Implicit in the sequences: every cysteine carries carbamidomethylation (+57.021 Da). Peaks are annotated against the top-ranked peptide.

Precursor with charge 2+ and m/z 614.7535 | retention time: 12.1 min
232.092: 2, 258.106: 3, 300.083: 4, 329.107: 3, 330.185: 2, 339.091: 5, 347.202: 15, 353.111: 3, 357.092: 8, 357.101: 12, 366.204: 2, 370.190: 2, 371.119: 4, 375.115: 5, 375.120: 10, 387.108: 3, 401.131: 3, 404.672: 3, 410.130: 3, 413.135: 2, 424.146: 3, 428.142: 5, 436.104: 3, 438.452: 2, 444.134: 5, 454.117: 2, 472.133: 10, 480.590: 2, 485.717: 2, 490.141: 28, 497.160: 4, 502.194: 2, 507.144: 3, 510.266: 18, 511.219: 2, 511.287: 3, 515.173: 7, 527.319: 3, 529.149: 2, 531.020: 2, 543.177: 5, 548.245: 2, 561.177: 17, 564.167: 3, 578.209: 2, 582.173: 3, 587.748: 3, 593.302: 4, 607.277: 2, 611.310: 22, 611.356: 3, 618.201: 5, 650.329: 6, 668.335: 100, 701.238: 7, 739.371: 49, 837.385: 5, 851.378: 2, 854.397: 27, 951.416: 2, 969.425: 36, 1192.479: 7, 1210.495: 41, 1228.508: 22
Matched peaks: 232.09 a3+ | 347.20 y3+ | 357.10 b4-H2O+ | 370.19 y7++ | 375.12 b4+ | 472.13 b5-H2O+ | 490.14 b5+ | 510.27 y4+ | 561.18 b6+ | 593.30 y5-H2O+ | 611.31 y5+ | 618.20 b7+ | 650.33 y6-H2O+ | 668.34 y6+ | 701.24 b8-H2O+ | 739.37 y7+ | 854.40 y8+ | 951.42 y9-H2O+ | 969.43 y9+ | 1228.51 parent+
Putative IDs: {"DGSDDAGTYTAR": "90%"}
PTMs: none
Molecular formula: C48H73N15O23
Share of listed intensity explained: 67%
Bonds covered: 7 of 11
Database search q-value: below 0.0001
From protein: Glutathione reductase (CCNA_02387, A0A0H3C9N8)
Precursor neutral mass: 1227.492 Da
Stretches of unproven order: D1-S3, T10-R12

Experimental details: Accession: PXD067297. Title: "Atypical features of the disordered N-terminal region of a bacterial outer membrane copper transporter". The sample was prepared from Caulobacter vibrioides NA1000. Recorded for this sample: strain: NA1000; medium: PYE. Proteins were subjected to digestion with trypsin. Acquisition was done on timsTOF Pro.